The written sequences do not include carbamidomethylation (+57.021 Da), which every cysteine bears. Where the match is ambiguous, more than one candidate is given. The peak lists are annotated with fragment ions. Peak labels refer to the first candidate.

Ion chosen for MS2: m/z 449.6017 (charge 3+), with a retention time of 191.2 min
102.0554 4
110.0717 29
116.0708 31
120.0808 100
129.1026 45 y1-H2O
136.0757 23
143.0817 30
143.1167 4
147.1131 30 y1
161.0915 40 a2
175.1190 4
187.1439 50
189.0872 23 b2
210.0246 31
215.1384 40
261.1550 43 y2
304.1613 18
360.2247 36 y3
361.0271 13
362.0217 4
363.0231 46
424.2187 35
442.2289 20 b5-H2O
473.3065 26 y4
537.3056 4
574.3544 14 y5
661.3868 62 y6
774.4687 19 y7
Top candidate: STTIGILSTLVNK
ID confidence: very high, 99%
Formula: C59H107N15O20; Theoretical neutral mass: 1345.7817 Da; Precursor error: +1.2 ppm; Backbone bonds with an ion: 8 of 12; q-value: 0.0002; Protein: ABC transporter-ATP binding subunit (yadG, Q88LN4); Position in protein: 45-57

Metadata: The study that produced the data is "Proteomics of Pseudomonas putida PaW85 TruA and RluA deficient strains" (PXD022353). Sampled organism(s): Pseudomonas putida KT2440. Sample details: strain: PaW85 (KT2440 isogenic); material: whole cells; genotype: wild type; medium: M9 glucose + casamino acids; time: mid-log phase. The protease used was trypsin. Mass spectrometer used: LTQ Orbitrap XL.